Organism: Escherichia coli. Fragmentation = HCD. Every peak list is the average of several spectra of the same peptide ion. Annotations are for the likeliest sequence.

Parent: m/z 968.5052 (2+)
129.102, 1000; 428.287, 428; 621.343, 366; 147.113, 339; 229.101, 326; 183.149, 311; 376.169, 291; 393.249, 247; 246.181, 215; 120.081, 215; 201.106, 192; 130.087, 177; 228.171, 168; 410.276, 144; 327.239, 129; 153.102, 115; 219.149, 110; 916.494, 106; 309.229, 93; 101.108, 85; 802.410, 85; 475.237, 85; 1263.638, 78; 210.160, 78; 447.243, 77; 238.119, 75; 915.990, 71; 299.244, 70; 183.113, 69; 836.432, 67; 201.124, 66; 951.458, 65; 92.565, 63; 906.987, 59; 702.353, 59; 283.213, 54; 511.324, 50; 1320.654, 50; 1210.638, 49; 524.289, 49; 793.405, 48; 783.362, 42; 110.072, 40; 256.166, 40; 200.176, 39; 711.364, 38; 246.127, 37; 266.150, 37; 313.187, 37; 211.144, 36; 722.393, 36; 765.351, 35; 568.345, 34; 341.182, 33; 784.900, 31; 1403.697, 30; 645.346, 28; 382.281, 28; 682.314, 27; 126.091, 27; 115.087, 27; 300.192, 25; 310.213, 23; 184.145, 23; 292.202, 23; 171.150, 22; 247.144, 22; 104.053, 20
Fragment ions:
101.108: a1
104.053: imm. M
120.081: imm. F
129.102: y1-H2O
130.087: y1-NH3
147.113: y1
200.176: a2
210.160: b2-H2O
211.144: b2-NH3
228.171: b2
246.181: y2
299.244: a3
309.229: b3-H2O
310.213: b3-NH3
313.187: PSK internal
327.239: b3
376.169: PMF internal
393.249: y3
475.237: PMFV internal
524.289: y4
621.343: y5
722.393: y6
836.432: y7
951.458: y8
1263.638: y11
1320.654: y12
Proposed peptide: KVVMT(cam)GPSKDNTPMFVK, firm, 99%
Chemical formula: C85H142N22O25S2
Cleavages seen: 12 of 16
Protein: Glyceraldehyde-3-phosphate dehydrogenase A (gapA, P0A9B2)
Residues: 116-132
Taxon: Escherichia coli
Stretches of unproven order: K1-V2, M4-T5, P7-K9